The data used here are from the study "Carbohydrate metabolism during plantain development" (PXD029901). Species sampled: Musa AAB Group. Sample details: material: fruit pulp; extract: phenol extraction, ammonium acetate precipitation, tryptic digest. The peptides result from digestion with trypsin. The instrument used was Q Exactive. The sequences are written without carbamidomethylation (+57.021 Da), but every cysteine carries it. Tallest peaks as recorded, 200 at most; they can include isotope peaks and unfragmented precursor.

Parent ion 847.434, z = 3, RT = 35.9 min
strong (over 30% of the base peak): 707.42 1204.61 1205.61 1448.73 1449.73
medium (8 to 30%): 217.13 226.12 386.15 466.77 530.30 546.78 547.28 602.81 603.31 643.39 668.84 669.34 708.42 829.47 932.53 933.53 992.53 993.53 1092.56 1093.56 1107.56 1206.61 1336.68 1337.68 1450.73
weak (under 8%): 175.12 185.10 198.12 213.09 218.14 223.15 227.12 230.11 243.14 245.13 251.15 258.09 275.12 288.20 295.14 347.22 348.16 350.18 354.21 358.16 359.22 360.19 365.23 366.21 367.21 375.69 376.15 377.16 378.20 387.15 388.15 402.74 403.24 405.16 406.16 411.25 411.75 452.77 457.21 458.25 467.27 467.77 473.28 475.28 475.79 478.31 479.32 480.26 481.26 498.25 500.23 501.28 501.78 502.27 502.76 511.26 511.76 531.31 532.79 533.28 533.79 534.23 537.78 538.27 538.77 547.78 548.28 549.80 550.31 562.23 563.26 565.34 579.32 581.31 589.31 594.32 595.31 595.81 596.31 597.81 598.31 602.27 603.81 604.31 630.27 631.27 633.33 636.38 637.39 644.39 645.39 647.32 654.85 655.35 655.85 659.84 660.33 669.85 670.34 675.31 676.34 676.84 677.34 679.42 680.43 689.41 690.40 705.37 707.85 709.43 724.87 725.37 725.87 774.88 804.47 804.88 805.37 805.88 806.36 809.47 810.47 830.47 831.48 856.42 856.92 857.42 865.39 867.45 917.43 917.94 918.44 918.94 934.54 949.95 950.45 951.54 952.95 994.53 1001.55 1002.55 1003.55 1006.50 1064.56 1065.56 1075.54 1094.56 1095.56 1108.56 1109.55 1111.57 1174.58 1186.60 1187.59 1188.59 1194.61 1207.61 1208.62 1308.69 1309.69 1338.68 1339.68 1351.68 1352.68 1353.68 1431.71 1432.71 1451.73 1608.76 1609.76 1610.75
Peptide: KVHLSAAPQCPFPDYWLGNALR
Reliability: 99%
Modifications: only the fixed ones
Chemical formula: C117H174N32O30S
Calculated monoisotopic mass: 2539.2794 Da
Neutral mass: 2539.280 Da
Ions assigned:
y1 175.12
y2 288.20
y4 473.28
y5 530.30
y6 643.39
y7 829.47
y8 992.53
y9 1107.56
y10 1204.61
y10++ 602.81
y11 1351.68
y11++ 676.34
y12 1448.73
y12++ 724.87
y13 1608.76
y13++ 804.88
y15++ 917.43
y16++ 952.95
b3 365.23
b4 478.31
b5 565.34
b6 636.38
b7 707.42
b7++ 354.21
b8 804.47
b8++ 402.74
b9 932.53
b9++ 466.77
b10 1092.56
b10++ 546.78
b11++ 595.31
b12 1336.68
b12++ 668.84
b14++ 774.88
b15++ 856.42
y10-H2O 1186.60
y10-NH3 1187.59
y12-NH3 1431.71
b3-H2O 347.22
b7-H2O 689.41
b9-NH3++ 458.25
b10-NH3 1075.54
b10-H2O++ 537.78
b10-NH3++ 538.27
b12-H2O++ 659.84
b12-NH3++ 660.33
b21-H2O++ 1174.58
a7 679.42
a10 1064.56
a12 1308.69
int PD 213.09
int PF-CO 217.13
int PQ 226.12
int PF 245.13
int HL 251.15
int CP 258.09
int PDY 376.15
int PQC 386.15
int CPF 405.16
int PFPD 457.21
int PDYW 562.23
int PQCPF 630.27
int PDYWL 675.31
int PF-CO isotope 218.14
int PQ isotope 227.12
int PQC isotope 387.15
b8++ isotope 403.24
int CPF isotope 406.16
b9++ isotope 467.27
b9++ 2nd isotope 467.77
b4 isotope 479.32
y5 isotope 531.31
b10-NH3++ isotope 538.77
b10++ isotope 547.28
b10++ 2nd isotope 547.78
b10++ 3rd isotope 548.28
b11++ isotope 595.81
b11++ 2nd isotope 596.31
y10++ isotope 603.31
y10++ 2nd isotope 603.81
y10++ 3rd isotope 604.31
int PQCPF isotope 631.27
b6 isotope 637.39
y6 isotope 644.39
y6 2nd isotope 645.39
b12++ isotope 669.34
b12++ 2nd isotope 669.85
b12++ 3rd isotope 670.34
y11++ isotope 676.84
y11++ 2nd isotope 677.34
a7 isotope 680.43
b7 isotope 708.42
b7 2nd isotope 709.43
y12++ isotope 725.37
y12++ 2nd isotope 725.87
y7 isotope 830.47
y7 2nd isotope 831.48
b15++ isotope 856.92
b15++ 2nd isotope 857.42
y15++ isotope 917.94
y15++ 2nd isotope 918.44
y15++ 3rd isotope 918.94
b9 isotope 933.53
b9 2nd isotope 934.54
y8 isotope 993.53
y8 2nd isotope 994.53
a10 isotope 1065.56
b10 isotope 1093.56
b10 2nd isotope 1094.56
b10 3rd isotope 1095.56
y9 isotope 1108.56
y9 2nd isotope 1109.55
y10-NH3 isotope 1188.59
y10 isotope 1205.61
y10 2nd isotope 1206.61
y10 3rd isotope 1207.61
a12 isotope 1309.69
b12 isotope 1337.68
b12 2nd isotope 1338.68
b12 3rd isotope 1339.68
y11 isotope 1352.68
y11 2nd isotope 1353.68
y12-NH3 isotope 1432.71
y12 isotope 1449.73
y12 2nd isotope 1450.73
y12 3rd isotope 1451.73
y13 isotope 1609.76
y13 2nd isotope 1610.75